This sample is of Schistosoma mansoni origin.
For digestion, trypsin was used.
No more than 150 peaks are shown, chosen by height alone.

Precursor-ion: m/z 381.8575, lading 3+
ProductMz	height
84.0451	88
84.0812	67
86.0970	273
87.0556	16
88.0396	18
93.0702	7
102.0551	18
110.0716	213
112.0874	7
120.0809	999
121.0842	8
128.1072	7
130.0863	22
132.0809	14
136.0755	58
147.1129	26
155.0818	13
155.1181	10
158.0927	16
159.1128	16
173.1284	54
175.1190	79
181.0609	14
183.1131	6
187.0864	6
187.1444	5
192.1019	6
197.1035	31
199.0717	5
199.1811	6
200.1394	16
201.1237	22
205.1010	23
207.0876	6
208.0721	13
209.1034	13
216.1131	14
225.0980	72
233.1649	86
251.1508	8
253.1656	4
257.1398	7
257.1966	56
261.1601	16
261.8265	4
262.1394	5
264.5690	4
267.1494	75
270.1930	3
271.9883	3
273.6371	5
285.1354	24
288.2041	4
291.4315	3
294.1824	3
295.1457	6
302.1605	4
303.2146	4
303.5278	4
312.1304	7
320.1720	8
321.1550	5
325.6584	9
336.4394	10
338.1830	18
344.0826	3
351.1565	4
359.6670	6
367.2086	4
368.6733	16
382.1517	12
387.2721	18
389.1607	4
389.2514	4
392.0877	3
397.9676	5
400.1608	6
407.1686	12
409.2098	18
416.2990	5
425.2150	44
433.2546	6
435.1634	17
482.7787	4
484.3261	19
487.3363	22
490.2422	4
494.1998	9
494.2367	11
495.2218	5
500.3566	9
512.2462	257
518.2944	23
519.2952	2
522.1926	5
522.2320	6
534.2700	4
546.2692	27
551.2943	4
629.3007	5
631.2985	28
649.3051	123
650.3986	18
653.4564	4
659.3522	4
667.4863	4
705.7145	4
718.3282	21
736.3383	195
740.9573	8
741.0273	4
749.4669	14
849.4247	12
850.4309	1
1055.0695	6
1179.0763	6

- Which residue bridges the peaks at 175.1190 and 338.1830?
  The spacing of 163.0640 matches tyrosine (Y), whose residue mass is 163.0633.

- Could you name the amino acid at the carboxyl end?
  R = arginine.

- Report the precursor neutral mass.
  (m/z − 1.00728) × 3 = 1142.551 Da.

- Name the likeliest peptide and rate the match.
  1. FFLSHSSYR	99%

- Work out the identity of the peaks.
  - 175.1190: y1
- 338.1830: y2
- 425.2150: y3
- 512.2462: y4
- 649.3051: y5
- 736.3383: y6
- 368.6733: y6^2
- 849.4247: y7
- 295.1457: b2
- 158.0927: y1-17
- 320.1720: y2-18
- 321.1550: y2-17
- 494.2367: y4-18
- 495.2218: y4-17
- 631.2985: y5-18
- 718.3282: y6-18
- 359.6670: y6-18^2
- 267.1494: a2
- 173.1284: LS-28 internal
- 183.1131: LS-18 internal
- 197.1035: SH-28 internal
- 201.1237: LS internal
- 207.0876: SH-18 internal
- 225.0980: SH internal
- 233.1649: FL-28 internal
- 261.1601: FL internal
- 312.1304: SHS internal
- 86.0970: Imm-L/I
- 110.0716: Imm-H
- 112.0874: Imm-R-17
- 120.0809: Imm-F
- 136.0755: Imm-Y
- 121.0842: Imm-F M+1
- 850.4309: y7 M+1

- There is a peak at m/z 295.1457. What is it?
  m/z 295.1457 is assigned as b2, that is, the first 2 residues (FF), charge 1+.

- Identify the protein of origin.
  dynamin GTPase (A0A5K4EDF9), residues 259 to 267 (not unique: other genes encoding it, 3).